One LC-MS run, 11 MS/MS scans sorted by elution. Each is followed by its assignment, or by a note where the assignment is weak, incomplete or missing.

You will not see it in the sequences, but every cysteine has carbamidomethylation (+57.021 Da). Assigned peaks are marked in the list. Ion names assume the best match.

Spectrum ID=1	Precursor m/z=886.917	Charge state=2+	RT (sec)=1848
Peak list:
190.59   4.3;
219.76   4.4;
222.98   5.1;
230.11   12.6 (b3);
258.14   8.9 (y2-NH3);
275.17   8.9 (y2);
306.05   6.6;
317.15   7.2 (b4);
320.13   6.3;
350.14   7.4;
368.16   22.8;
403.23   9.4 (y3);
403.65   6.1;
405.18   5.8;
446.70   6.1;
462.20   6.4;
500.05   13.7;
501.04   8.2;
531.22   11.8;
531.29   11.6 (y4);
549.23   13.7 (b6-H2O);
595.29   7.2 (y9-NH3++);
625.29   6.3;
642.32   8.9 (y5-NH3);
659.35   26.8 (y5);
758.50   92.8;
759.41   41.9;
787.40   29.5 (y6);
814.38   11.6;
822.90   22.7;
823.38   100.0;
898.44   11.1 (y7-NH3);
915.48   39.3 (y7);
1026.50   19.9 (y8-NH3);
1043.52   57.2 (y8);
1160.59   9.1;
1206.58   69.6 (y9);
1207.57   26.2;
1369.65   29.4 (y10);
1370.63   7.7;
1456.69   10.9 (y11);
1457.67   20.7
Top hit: SAASSYYQQQQQQQK 0.99
Intensity explained: 46%; Protein match: Zinc finger RNA-binding protein (ZFR, Q96KR1)

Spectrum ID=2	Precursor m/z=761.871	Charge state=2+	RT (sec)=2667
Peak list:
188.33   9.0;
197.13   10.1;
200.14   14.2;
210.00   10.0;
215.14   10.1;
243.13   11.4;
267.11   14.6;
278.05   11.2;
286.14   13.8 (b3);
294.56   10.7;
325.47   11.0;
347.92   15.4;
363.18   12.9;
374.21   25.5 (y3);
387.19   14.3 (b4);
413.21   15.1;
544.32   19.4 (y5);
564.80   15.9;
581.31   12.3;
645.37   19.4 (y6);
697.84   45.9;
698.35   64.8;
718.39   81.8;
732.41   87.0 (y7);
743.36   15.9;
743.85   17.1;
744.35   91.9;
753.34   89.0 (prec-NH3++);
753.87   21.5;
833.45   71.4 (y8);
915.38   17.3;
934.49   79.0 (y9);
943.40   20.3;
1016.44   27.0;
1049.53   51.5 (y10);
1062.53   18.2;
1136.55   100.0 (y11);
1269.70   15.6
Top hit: LGDTSDTTSTGLAQR 0.99
Intensity explained: 48%; Protein match: Proteasome assembly chaperone 4 (PSMG4, Q5JS54)

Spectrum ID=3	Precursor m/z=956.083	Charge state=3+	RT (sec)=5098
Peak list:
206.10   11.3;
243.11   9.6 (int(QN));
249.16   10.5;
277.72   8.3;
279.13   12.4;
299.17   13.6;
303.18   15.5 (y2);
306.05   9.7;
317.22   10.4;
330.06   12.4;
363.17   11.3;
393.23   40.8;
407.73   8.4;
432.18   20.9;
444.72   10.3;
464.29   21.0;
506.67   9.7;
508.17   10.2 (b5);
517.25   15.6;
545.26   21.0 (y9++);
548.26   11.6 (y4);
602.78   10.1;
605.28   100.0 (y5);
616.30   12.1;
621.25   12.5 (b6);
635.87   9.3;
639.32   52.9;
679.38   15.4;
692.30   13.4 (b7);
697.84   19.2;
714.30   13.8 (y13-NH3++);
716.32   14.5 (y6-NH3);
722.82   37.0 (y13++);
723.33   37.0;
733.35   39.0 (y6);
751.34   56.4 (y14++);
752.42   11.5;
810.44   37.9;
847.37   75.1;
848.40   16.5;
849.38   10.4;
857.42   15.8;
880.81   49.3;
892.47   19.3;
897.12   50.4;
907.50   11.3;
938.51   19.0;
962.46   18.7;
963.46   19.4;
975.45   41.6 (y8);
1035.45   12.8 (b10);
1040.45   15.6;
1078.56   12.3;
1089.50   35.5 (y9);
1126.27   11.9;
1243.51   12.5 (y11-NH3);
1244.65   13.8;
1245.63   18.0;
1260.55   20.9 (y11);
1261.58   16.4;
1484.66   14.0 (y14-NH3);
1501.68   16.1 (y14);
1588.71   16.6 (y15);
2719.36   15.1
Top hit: GMMGMLASQQNQSGPSGNNQNQGNMQR picked at isotope +1 0.75; GMMGMLASQQN(+0.98)QSGPSGNNQNQGNMQR 0.05; GMMGMLASQQNQ(+0.98)SGPSGNNQNQGNMQR 0.05
Protein match: TAR DNA-binding protein 43 (TARDBP, Q13148)

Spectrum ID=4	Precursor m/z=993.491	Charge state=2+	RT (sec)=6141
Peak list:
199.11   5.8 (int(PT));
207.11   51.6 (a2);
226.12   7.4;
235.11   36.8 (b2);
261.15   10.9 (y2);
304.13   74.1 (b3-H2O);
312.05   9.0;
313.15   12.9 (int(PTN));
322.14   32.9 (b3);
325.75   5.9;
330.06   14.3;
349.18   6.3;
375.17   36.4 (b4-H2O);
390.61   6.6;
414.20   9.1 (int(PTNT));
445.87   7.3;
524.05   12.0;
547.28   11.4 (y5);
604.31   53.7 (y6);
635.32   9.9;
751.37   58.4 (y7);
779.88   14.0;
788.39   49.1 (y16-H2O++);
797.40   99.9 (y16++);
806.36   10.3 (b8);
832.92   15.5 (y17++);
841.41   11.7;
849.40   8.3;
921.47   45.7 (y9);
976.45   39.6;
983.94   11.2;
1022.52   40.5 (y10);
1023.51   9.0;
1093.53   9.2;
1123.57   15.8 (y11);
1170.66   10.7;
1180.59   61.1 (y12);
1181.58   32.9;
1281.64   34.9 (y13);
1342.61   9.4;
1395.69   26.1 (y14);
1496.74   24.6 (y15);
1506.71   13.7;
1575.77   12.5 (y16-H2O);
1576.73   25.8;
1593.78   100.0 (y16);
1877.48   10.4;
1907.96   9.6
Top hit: SFSAPTNTGTTGLFGGTQNK 0.99
Intensity explained: 76%; Protein match: Nucleoporin p54 (NUP54, Q7Z3B4)

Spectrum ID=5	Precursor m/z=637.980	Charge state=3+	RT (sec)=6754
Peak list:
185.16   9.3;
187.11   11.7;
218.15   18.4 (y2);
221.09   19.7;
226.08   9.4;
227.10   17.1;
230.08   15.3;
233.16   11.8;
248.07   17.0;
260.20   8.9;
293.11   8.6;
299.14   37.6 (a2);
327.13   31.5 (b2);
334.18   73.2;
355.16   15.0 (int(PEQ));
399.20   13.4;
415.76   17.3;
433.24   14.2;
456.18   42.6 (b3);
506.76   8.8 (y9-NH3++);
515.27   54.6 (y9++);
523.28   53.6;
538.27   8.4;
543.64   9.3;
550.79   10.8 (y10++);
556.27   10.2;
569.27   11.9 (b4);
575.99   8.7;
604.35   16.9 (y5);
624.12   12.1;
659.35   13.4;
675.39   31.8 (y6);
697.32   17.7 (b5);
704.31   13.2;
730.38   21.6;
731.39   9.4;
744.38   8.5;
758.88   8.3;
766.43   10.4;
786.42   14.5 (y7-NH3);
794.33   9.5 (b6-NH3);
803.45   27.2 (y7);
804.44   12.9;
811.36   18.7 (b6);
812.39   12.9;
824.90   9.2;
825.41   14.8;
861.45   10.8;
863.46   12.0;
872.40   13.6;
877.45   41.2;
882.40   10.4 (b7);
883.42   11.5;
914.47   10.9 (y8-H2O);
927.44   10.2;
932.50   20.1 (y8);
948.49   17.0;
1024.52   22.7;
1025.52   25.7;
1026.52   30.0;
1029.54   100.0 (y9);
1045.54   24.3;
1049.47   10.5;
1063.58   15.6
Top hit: YYEIQNAPEQACLLAK picked at isotope +1 0.90
Intensity explained: 41%; Protein match: 14-3-3 protein eta (YWHAH, Q04917)

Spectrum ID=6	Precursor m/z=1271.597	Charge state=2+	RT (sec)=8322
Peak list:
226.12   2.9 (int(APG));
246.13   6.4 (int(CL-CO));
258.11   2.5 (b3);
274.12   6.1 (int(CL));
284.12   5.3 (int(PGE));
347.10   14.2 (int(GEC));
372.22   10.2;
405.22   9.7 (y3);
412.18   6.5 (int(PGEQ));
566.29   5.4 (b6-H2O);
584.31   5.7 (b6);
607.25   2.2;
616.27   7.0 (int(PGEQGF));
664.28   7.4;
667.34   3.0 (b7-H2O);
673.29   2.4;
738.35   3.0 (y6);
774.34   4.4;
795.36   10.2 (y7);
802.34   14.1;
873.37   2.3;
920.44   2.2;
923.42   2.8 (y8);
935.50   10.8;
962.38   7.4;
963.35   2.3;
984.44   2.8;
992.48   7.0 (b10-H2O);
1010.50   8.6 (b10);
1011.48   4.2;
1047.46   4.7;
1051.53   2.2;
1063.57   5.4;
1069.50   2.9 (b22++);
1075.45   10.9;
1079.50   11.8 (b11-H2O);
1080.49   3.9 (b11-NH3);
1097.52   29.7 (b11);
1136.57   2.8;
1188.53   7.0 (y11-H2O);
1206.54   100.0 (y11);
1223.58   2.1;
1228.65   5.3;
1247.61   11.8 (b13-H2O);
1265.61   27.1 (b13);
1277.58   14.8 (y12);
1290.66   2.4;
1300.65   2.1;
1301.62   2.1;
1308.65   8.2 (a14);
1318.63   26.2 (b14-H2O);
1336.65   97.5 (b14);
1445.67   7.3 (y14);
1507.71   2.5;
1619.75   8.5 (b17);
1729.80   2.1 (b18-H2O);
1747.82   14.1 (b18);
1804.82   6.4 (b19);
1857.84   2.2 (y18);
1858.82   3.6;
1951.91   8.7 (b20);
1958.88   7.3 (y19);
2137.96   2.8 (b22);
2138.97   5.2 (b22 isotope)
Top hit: EAGLNVTTSHSPAAPGEQGFGECLL 0.99
Intensity explained: 81%; Protein match: D-3-phosphoglycerate dehydrogenase (PHGDH, O43175)

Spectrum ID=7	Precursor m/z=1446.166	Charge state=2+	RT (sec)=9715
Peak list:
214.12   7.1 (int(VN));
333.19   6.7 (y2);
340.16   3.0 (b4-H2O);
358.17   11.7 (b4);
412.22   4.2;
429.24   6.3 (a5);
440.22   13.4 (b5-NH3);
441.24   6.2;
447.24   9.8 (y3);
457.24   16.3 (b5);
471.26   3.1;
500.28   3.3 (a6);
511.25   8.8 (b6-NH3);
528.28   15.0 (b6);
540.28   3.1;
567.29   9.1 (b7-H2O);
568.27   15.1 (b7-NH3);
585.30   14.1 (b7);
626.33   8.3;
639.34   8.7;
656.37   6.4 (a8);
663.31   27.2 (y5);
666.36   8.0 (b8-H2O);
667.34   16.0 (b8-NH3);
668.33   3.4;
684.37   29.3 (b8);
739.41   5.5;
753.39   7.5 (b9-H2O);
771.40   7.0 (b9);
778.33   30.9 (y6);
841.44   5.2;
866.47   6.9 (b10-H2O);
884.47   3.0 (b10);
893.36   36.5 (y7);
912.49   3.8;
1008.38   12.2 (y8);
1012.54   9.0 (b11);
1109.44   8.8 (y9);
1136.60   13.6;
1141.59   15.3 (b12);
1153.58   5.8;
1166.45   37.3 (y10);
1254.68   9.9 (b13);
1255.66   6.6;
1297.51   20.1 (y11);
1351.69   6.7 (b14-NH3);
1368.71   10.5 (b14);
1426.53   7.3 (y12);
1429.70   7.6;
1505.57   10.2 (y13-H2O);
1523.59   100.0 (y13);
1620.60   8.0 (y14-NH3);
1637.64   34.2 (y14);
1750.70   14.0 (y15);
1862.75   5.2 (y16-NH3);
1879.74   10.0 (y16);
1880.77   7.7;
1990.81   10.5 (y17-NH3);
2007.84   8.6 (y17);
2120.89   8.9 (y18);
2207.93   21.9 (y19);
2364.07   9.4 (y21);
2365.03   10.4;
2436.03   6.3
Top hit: SGVNVAGVSLQELNPEMGTDN(+0.98)DSENWK 0.99
Intensity explained: 86%; Protein match: L-lactate dehydrogenase B chain (LDHB, P07195)

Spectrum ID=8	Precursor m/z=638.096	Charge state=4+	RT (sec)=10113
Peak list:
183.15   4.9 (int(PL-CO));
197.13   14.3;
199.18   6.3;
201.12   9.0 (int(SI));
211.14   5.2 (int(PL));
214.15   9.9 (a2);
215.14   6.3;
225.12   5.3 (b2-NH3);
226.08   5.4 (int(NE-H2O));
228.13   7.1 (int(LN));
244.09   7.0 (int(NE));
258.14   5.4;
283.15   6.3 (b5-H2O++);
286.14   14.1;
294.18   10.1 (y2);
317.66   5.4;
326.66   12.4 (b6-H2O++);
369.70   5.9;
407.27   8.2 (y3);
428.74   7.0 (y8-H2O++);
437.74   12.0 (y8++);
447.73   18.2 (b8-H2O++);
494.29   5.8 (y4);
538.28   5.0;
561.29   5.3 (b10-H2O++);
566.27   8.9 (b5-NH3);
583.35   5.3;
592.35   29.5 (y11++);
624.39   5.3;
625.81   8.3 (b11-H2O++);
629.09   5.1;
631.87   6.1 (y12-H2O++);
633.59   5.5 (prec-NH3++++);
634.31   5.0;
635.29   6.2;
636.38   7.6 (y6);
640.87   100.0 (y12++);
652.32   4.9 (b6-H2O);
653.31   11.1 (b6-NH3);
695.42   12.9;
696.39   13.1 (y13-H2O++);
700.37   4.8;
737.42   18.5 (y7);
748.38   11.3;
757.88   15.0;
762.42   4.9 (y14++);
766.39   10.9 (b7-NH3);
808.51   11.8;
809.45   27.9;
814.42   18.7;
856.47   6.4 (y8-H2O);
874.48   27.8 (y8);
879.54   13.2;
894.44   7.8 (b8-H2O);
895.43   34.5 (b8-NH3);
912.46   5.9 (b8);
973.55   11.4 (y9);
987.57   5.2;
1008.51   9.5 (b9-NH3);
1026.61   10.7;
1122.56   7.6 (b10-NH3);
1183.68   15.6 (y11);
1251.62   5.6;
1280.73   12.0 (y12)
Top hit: QLGFHSIELNEPPLVHTAASLFK picked at isotope +1 0.90
Intensity explained: 69%; Protein match: Proteasome subunit beta type-6 (PSMB6, P28072)

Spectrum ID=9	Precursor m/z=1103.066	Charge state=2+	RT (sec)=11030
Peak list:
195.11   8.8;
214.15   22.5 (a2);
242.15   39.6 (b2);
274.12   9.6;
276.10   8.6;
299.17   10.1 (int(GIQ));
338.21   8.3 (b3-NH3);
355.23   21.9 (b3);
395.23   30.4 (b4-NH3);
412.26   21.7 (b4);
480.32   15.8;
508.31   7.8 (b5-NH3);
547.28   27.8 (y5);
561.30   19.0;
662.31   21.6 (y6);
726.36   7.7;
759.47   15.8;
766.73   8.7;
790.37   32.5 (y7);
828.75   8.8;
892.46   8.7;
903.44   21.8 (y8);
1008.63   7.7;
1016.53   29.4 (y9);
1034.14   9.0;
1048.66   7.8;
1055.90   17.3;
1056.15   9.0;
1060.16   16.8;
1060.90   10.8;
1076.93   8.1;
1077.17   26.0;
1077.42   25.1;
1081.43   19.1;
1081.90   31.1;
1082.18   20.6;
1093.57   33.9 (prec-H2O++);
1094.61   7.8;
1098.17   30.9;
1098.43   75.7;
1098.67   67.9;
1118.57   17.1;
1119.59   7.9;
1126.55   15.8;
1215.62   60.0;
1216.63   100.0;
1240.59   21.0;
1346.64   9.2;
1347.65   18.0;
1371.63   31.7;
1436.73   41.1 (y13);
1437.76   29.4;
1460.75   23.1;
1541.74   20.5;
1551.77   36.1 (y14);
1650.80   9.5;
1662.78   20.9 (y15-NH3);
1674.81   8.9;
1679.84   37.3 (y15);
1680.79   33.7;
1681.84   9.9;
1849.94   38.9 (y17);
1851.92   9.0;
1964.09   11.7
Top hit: QLIGIQDGYLSLLQDSGEVR picked at isotope +1 0.90
Intensity explained: 35%; Protein match: Eukaryotic translation initiation factor 5A-1 (EIF5A, P63241)

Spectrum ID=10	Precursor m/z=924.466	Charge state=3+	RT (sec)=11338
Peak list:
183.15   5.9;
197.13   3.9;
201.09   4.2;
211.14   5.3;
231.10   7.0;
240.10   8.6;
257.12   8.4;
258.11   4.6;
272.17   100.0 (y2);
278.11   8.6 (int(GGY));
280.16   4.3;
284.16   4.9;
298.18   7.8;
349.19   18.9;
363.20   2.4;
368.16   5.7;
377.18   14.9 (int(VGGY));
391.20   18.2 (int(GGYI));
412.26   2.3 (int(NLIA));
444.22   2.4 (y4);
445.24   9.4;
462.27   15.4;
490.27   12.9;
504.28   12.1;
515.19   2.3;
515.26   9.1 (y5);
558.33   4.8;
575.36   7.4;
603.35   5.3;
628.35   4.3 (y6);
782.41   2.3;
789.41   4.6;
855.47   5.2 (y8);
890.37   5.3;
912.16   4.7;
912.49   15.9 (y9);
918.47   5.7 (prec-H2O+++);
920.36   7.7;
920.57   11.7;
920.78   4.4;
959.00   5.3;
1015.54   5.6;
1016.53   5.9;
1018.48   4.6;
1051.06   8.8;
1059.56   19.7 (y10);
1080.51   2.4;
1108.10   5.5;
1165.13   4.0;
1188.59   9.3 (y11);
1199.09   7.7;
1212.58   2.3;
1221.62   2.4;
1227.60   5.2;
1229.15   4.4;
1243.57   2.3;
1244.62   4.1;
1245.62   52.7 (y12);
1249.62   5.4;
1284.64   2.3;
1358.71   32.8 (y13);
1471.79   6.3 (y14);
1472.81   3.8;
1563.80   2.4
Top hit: (+43.01)-CHENLVKVGGYILGEFGNLIAGDPR 0.98
Intensity explained: 52%; Protein match: AP-2 complex subunit alpha-2 (AP2A2, O94973)

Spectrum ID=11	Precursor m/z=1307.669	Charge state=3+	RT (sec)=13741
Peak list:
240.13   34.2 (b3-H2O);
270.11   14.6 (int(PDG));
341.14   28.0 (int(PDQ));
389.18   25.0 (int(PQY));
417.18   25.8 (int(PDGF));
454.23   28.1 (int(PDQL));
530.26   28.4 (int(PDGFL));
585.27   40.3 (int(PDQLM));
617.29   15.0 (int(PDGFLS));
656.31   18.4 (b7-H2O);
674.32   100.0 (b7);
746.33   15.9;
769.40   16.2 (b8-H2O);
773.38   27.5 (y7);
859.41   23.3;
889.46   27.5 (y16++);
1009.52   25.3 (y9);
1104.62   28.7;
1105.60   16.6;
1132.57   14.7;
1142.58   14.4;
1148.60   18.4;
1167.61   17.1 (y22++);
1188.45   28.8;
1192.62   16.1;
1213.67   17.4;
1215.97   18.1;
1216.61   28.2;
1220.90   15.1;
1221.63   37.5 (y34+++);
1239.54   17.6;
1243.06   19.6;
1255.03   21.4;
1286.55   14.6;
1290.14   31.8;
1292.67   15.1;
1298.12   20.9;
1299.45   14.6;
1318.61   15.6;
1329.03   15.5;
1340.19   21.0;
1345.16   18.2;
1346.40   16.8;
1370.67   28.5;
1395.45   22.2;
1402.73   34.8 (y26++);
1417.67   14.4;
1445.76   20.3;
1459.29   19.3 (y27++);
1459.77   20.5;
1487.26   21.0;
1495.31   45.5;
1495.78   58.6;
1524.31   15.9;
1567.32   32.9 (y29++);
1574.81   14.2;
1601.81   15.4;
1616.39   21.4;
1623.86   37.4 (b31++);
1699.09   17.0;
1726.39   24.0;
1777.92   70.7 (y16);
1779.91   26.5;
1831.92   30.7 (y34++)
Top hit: ASVPDGFLSELTQQLAQATGKPPQYIAVHVVPDQLMA picked at isotope +1 0.80; none of these 0.20

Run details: Sample species: Homo sapiens. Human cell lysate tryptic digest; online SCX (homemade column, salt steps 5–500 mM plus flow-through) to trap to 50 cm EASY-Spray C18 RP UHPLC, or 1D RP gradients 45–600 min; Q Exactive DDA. Recorded for this sample: material: cell lysate tryptic digest; method: 1D RP UHPLC-MS/MS, 240 min gradient. How were the ions fragmented? By HCD.